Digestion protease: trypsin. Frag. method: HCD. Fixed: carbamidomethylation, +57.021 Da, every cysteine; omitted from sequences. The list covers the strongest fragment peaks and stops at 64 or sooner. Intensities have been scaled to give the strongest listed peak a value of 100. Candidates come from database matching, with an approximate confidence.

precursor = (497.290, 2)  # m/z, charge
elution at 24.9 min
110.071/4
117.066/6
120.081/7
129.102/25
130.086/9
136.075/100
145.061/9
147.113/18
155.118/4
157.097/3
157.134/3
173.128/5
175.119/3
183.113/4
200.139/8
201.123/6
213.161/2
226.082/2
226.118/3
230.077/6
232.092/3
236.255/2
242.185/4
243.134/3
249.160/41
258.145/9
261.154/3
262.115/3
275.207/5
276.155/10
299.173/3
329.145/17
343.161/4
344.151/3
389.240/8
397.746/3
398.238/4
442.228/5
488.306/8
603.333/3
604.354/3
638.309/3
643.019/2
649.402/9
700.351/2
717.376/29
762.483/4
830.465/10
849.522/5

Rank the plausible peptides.
1. SGSLNFLKK, 0.99

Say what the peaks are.
147.113 y1 | 275.207 y2 | 649.402 y5 | 762.483 y6 | 849.522 y7 | 145.061 b2 | 232.092 b3 | 129.102 y1-H2O | 130.086 y1-NH3 | 117.066 a2 | 120.081 immonium F

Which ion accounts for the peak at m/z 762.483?
It is y6 at m/z 762.483: the last 6 residues (LNFLKK), charge 1+.

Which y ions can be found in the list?
y1, y2, y5, y6 and y7.

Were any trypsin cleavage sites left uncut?
1 missed: after K8.